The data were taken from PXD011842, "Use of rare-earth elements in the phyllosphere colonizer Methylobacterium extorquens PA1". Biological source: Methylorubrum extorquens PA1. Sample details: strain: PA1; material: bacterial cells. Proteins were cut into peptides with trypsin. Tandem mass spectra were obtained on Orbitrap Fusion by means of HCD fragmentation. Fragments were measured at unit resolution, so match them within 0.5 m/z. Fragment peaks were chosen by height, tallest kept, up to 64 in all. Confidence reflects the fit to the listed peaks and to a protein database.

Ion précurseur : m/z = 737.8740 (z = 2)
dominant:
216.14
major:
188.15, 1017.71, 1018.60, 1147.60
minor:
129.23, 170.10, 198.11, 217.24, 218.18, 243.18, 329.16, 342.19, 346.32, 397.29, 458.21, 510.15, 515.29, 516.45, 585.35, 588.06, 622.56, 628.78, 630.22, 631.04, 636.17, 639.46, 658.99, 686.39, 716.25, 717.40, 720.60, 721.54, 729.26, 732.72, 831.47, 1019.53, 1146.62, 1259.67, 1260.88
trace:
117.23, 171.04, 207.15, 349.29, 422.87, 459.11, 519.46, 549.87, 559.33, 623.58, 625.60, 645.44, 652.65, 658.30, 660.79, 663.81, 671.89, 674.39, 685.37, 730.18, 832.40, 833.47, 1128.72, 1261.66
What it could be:
1. (cam)-SALEGEDAEGIKAK | leaning, 70%
Measured neutral mass: 1473.733 Da
Annotated peaks:
| m/z | ion |
|---|---|
| 117.23 | a1 |
| 129.23 | y1-H2O |
| 188.15 | a2 |
| 198.11 | b2-H2O |
| 216.14 | b2 |
| 218.18 | y2 |
| 329.16 | b3 |
| 346.32 | y3 |
| 458.21 | b4 |
| 515.29 | b5 |
| 645.44 | y6 |
| 831.47 | y8 |
| 832.40 | y8 M+1 |
| 1017.71 | y10 |
| 1128.72 | y11-H2O |
| 1146.62 | y11 |
| 1259.67 | y12 |